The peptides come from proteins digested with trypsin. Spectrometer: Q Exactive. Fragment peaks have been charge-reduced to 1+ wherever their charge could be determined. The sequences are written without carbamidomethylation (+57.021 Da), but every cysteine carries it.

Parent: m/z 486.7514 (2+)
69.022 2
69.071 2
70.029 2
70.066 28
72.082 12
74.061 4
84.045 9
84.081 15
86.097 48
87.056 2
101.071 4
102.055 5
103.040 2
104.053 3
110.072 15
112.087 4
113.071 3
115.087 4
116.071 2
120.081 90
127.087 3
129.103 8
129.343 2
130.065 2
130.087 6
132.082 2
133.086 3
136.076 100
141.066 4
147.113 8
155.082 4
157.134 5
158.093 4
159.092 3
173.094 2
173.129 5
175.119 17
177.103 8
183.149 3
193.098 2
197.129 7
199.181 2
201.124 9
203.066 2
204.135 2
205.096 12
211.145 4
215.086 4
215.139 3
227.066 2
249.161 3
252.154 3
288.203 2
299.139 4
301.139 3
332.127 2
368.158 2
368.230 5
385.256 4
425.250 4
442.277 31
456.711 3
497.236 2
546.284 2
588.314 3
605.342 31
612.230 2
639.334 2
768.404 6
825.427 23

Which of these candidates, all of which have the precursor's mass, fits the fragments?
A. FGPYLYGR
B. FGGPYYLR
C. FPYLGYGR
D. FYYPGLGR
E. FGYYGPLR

The answer is E. Compare the matched b and y ions: 4 for A, 5 for B, 2 for C, 2 for D and 9 for E.

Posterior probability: 0.99
Labelled peaks: y1 175.119, y2 288.203, y3 385.256, y4 442.277, y5 605.342, y6 768.404, y7 825.427, b2 205.096, b3 368.158, y1-NH3 158.093, y3-NH3 368.230, y4-NH3 425.250, y5-NH3 588.314, a2 177.103, internal-GP-CO 127.087, internal-GP 155.082, internal-PL-CO 183.149, internal-PL 211.145, imm(P) 70.066, imm(L/I) 86.097, imm(R-NH3) 112.087, imm(F) 120.081, imm(Y) 136.076